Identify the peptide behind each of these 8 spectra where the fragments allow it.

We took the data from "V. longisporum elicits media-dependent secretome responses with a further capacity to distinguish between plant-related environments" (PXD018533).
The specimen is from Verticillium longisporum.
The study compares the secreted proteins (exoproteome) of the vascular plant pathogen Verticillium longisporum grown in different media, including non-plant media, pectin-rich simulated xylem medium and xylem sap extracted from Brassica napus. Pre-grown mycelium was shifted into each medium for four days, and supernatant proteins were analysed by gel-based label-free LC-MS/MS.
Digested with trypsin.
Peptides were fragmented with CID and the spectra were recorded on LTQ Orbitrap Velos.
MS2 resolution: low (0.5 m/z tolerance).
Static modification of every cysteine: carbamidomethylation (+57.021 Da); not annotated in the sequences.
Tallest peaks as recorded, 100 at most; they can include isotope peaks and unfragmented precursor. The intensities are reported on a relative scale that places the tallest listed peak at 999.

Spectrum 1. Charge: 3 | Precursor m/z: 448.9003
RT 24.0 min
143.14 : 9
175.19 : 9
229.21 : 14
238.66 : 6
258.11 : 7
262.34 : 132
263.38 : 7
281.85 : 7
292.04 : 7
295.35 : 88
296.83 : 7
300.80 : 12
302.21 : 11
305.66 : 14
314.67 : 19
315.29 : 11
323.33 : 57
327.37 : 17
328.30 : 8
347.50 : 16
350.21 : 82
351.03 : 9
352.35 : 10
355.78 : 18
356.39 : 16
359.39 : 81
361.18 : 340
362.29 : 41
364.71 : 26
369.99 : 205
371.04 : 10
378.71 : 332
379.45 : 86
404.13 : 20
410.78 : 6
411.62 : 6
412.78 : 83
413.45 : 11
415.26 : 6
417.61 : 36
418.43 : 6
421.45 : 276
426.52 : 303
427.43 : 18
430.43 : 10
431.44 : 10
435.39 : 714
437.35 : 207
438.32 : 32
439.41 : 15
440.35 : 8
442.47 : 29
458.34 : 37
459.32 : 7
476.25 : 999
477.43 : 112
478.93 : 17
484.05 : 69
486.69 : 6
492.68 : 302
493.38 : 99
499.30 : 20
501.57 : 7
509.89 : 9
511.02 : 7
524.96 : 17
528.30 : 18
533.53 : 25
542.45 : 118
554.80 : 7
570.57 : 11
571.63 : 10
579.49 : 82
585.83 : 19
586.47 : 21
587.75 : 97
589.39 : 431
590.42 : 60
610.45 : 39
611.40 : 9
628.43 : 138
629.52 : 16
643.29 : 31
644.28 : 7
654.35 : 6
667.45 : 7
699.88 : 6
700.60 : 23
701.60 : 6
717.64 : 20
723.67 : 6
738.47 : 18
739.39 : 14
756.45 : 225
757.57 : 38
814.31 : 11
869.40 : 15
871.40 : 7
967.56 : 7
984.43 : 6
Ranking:
1. GLRN[Deamidated]GEQLDVSR [98%]
Monoisotopic mass: 1343.6793 Da
Share of listed intensity explained: 74%
Peak assignments: 262.34 (y2) | 295.35 (y5++) | 350.21 (y6-H2O++) | 359.39 (y6++) | 361.18 (y3) | 362.29 (y3 isotope) | 369.99 (b7-H2O++) | 378.71 (b7++) | 426.52 (b8-H2O++) | 435.39 (b8++) | 442.47 (b4) | 458.34 (y4-H2O) | 459.32 (y4-H2O isotope) | 476.25 (y4) | 477.43 (y4 isotope) | 492.68 (b9++) | 499.30 (b5) | 533.53 (b10-H2O++) | 542.45 (b10++) | 587.75 (y10++) | 589.39 (y5) | 590.42 (y5 isotope) | 610.45 (b6-H2O) | 611.40 (b6-H2O isotope) | 628.43 (b6) | 629.52 (b6 isotope) | 756.45 (b7) | 757.57 (b7 isotope)

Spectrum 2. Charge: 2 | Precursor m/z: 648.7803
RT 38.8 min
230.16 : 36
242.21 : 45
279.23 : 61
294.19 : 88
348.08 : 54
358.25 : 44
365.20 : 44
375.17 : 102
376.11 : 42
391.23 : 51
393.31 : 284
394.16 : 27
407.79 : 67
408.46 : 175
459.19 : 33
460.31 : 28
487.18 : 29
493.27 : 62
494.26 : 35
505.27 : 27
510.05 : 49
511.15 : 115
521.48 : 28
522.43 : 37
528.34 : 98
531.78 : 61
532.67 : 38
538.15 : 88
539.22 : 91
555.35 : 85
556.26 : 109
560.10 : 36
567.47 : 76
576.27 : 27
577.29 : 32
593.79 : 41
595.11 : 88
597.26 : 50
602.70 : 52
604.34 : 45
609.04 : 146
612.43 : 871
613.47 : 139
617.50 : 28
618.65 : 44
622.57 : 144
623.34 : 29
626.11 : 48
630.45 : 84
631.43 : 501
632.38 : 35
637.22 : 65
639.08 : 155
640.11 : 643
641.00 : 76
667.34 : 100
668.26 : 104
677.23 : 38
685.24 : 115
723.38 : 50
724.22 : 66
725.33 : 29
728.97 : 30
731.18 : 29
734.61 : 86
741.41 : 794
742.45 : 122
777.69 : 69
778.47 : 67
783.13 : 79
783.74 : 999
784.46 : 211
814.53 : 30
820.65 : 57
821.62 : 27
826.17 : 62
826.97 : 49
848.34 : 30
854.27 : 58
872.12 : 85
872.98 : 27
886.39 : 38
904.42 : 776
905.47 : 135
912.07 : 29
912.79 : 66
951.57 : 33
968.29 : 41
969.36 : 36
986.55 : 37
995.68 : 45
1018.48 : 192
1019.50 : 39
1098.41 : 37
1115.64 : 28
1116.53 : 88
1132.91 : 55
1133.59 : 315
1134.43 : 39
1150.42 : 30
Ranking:
1. YN[Deamidated]NYEGFNFK [98%]
Monoisotopic mass: 1295.5459 Da
Share of listed intensity explained: 52%
Peak assignments: 279.23 (b2) | 294.19 (y2) | 365.20 (a3) | 375.17 (b3-H2O) | 391.23 (y3-NH3) | 393.31 (b3) | 394.16 (b3 isotope) | 408.46 (y3) | 528.34 (a4) | 538.15 (b4-H2O) | 539.22 (b4-NH3) | 555.35 (y4) | 556.26 (b4) | 612.43 (y5) | 613.47 (y5 isotope) | 640.11 (precursor-H2O++) | 667.34 (b5-H2O) | 668.26 (b5-NH3) | 685.24 (b5) | 723.38 (y6-H2O) | 741.41 (y6) | 886.39 (y7-H2O) | 904.42 (y7) | 905.47 (y7 isotope) | 1018.48 (y8) | 1019.50 (y8 isotope) | 1115.64 (y9-H2O) | 1116.53 (y9-NH3) | 1133.59 (y9) | 1134.43 (y9 isotope) | 1150.42 (b9)

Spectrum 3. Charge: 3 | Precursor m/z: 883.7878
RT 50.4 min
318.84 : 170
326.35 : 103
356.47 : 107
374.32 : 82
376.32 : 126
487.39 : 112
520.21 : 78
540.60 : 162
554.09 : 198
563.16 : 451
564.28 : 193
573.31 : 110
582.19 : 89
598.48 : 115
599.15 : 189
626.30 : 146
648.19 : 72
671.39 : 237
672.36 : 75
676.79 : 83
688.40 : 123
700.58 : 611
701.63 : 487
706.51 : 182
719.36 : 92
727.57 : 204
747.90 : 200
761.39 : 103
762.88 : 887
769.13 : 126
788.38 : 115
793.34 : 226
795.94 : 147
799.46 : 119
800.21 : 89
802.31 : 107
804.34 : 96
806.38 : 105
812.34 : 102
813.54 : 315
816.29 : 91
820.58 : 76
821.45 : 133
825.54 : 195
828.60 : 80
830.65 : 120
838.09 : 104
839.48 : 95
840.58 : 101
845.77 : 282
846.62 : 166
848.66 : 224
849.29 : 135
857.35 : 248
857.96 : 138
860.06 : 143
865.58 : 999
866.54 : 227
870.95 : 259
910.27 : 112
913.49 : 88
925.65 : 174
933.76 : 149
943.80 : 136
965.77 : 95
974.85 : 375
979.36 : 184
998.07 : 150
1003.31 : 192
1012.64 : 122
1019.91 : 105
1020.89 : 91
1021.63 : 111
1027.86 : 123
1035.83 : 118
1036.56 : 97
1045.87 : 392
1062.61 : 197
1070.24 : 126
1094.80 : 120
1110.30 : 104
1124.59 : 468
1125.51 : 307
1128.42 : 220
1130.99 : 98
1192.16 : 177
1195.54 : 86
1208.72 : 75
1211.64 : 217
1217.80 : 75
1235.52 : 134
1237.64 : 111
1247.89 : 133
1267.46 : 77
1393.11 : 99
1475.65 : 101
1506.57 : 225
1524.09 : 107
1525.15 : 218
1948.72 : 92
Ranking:
1. TIYFTPNAGYPEVAPVEVPAGQSIK via the M+1 peak [60%]
2. TIYFTPNAGYPEVAPVEVPAGQ[Deamidated]SIK [25%]
Peak assignments for the first candidate: 563.16 (y11++) | 598.48 (y12++) | 626.30 (b5) | 648.19 (y13++) | 700.58 (y7) | 727.57 (b13++) | 761.39 (y15++) | 762.88 (b14++) | 799.46 (y8) | 820.58 (b7-NH3) | 870.95 (y17++) | 925.65 (b17++) | 974.85 (b18++) | 1062.61 (y21++) | 1124.59 (y11) | 1125.51 (y11 isotope) | 1128.42 (b10) | 1195.54 (y12 or b23++) | 1217.80 (y23++)

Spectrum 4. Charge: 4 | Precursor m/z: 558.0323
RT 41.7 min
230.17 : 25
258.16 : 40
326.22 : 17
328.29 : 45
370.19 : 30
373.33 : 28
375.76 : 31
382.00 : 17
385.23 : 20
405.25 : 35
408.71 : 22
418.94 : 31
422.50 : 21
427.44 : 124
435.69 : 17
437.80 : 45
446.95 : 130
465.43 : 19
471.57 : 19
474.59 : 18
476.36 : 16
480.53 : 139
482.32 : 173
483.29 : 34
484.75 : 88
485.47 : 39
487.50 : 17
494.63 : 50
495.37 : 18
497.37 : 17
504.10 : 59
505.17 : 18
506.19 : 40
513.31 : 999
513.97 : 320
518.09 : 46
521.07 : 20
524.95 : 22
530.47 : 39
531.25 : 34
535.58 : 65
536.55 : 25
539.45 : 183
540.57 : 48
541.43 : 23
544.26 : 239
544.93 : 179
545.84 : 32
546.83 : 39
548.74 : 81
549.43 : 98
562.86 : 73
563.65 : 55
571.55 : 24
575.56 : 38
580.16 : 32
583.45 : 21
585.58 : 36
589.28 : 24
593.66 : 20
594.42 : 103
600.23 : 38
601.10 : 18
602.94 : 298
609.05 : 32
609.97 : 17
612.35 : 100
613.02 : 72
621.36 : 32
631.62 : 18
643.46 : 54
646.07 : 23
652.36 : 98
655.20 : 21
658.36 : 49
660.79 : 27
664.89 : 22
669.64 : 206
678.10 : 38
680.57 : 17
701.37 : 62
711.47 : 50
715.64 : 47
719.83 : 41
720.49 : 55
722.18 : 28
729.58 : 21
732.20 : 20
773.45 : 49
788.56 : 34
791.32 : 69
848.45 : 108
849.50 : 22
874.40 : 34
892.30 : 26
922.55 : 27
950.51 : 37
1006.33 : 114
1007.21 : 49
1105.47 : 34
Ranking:
1. AWM[Oxidation]TN[Deamidated]GITNVVGDNTRPPLR [95%]
Monoisotopic mass: 2228.1008 Da
Share of listed intensity explained: 48%
Peak assignments: 230.17 (a2) | 258.16 (b2) | 405.25 (b3) | 427.44 (y7++) | 446.95 (y12+++ or b8++) | 480.53 (y13+++) | 482.32 (y4) | 483.29 (y4 isotope) | 484.75 (y8++) | 506.19 (b4) | 513.31 (y9++) | 544.26 (b10-H2O++) | 562.86 (y10++) | 602.94 (b11++) | 612.35 (y11++) | 669.64 (y12++) | 678.10 (b6) | 791.32 (b7) | 892.30 (b8) | 950.51 (y8-H2O) | 1006.33 (b9) | 1007.21 (b9 isotope) | 1105.47 (b10)

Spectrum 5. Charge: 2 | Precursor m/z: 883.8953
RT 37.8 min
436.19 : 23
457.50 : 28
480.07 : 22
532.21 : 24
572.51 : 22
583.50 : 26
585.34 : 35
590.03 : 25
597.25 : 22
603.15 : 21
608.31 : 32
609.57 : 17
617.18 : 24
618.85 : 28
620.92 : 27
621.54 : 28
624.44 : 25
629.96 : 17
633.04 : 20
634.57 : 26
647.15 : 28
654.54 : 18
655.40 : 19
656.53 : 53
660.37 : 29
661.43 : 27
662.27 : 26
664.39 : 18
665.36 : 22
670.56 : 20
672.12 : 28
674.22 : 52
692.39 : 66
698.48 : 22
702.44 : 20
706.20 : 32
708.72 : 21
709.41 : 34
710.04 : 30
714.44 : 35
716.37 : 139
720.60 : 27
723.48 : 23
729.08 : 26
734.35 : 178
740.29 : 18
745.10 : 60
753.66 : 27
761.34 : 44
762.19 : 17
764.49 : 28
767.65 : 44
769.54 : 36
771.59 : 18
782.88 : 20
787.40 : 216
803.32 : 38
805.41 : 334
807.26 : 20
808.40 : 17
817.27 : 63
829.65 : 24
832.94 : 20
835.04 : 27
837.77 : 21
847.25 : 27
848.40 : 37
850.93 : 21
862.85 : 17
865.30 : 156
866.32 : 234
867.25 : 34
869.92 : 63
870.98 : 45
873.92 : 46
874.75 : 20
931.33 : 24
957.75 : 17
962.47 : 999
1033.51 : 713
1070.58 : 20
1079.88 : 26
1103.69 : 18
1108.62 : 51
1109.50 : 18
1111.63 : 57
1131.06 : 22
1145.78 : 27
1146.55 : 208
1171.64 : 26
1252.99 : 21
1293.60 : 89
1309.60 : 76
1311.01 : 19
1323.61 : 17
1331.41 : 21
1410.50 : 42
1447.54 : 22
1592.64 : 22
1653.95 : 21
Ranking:
1. GSVITYIAPCN[Ammonia-loss]GDCTR [75%]
Peak assignments: 436.19 (y3) | 608.31 (y5) | 621.54 (b6) | 716.37 (b7-H2O) | 734.35 (b7) | 787.40 (b8-H2O) | 805.41 (b8) | 865.30 (y7) | 962.47 (y8) | 1033.51 (y9) | 1146.55 (y10) | 1309.60 (y11) | 1410.50 (y12) | 1592.64 (b15)

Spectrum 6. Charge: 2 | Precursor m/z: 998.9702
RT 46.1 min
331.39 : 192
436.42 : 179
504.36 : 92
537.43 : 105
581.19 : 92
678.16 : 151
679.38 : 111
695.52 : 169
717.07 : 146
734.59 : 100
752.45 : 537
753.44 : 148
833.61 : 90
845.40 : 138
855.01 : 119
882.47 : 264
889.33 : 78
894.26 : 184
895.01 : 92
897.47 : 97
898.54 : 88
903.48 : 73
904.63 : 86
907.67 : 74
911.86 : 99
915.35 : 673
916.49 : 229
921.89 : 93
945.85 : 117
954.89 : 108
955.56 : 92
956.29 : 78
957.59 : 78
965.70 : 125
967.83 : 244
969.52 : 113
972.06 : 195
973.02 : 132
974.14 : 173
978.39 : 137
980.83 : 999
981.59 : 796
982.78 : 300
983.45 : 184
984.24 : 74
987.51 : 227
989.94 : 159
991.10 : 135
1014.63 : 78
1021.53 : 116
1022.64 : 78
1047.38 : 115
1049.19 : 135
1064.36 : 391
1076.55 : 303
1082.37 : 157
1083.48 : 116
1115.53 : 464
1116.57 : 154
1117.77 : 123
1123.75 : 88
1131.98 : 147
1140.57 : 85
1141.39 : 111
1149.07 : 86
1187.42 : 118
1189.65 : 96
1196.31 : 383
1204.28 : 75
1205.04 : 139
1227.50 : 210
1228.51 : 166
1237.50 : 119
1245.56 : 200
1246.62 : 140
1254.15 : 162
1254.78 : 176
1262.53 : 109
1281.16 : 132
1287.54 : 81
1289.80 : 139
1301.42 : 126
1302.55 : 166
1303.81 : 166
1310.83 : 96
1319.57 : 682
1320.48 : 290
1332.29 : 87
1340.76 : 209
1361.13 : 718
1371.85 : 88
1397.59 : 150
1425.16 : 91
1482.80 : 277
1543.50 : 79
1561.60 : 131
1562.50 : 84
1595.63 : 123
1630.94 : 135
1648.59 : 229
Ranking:
1. SDAQLYGFTVYGSATSW[Oxidation]K [75%]
Peak assignments: 537.43 (y4) | 678.16 (b6) | 695.52 (y6) | 752.45 (y7) | 753.44 (y7 isotope) | 882.47 (b8) | 915.35 (y8) | 916.49 (y8 isotope) | 983.45 (b9) | 989.94 (precursor-H2O++) | 1014.63 (y9) | 1064.36 (b10-H2O) | 1082.37 (b10) | 1083.48 (b10 isotope) | 1115.53 (y10) | 1116.57 (y10 isotope) | 1227.50 (b11-H2O) | 1245.56 (b11) | 1246.62 (b11 isotope) | 1262.53 (y11) | 1302.55 (b12) | 1319.57 (y12) | 1320.48 (y12 isotope) | 1482.80 (y13) | 1543.50 (b15-H2O) | 1561.60 (b15) | 1562.50 (b15 isotope) | 1595.63 (y14) | 1648.59 (b16)

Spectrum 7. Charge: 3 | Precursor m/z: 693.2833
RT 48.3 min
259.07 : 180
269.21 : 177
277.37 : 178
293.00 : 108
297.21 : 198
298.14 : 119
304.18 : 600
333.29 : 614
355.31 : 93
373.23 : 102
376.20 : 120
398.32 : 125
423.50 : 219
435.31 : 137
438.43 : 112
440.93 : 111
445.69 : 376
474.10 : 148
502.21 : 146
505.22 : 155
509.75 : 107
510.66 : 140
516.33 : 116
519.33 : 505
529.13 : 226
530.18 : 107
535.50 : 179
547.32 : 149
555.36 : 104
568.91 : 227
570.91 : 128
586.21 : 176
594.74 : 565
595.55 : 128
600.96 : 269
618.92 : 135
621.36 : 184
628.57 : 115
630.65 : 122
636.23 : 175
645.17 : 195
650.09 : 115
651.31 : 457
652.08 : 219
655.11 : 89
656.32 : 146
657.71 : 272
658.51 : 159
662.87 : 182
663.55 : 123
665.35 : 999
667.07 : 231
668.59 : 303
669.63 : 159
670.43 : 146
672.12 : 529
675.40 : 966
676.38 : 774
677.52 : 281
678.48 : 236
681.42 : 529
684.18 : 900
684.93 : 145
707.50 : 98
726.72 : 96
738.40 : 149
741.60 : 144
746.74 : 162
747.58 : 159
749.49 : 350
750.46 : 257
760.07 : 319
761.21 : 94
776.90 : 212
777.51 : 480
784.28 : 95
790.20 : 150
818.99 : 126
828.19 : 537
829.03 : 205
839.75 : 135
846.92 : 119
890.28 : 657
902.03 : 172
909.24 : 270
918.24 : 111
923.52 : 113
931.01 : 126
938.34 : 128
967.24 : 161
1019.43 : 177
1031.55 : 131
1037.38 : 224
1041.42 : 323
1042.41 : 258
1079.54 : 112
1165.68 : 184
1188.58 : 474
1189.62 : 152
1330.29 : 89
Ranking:
1. CNN[Deamidated]GVCAIM[Oxidation]YEYYFEK [65%]
2. CN[Deamidated]NGVCAIM[Oxidation]YEYYFEK [25%]
Same sequence; the site is what is uncertain.
Peak assignments for the first candidate: 445.69 (b8++) | 519.33 (b9++) | 594.74 (y8++) | 600.96 (b10++) | 651.31 (y9++) | 665.35 (b11++) | 749.49 (y5) | 777.51 (b7) | 828.19 (b13++) | 890.28 (b8) | 902.03 (b14++) | 1037.38 (b9) | 1041.42 (y7) | 1042.41 (y7 isotope) | 1188.58 (y8) | 1189.62 (y8 isotope)

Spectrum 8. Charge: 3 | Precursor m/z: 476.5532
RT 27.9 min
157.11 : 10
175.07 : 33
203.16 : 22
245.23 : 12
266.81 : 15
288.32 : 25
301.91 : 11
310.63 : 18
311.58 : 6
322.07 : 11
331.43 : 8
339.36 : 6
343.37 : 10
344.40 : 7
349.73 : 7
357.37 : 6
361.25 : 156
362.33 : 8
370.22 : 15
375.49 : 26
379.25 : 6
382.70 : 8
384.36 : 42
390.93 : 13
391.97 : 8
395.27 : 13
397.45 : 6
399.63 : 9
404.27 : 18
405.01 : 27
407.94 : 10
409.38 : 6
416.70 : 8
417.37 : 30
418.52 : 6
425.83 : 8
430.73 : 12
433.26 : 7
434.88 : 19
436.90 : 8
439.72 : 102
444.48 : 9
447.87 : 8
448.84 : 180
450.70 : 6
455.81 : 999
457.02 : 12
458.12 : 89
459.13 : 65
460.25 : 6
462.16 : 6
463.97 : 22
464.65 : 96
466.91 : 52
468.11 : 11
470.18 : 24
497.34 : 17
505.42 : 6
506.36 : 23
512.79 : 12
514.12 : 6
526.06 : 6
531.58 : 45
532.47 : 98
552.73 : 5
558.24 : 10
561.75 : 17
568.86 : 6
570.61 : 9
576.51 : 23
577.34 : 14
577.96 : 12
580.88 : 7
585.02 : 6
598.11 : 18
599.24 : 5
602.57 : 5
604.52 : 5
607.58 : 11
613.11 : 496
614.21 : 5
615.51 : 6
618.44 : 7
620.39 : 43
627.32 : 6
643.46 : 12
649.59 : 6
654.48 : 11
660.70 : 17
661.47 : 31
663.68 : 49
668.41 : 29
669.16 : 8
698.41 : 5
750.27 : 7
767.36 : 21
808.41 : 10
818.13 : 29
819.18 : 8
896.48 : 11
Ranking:
1. KQM[Oxidation]TDFEN[Deamidated]ELR [99%]
Monoisotopic mass: 1426.6398 Da
Share of listed intensity explained: 18%
Peak assignments: 288.32 (y2) | 384.36 (b6++) | 405.01 (y6++) | 417.37 (y3) | 418.52 (y3 isotope) | 439.72 (b7-H2O++) | 448.84 (b7++) | 506.36 (b8++) | 532.47 (y4) | 620.39 (b5) | 661.47 (y5) | 767.36 (b6)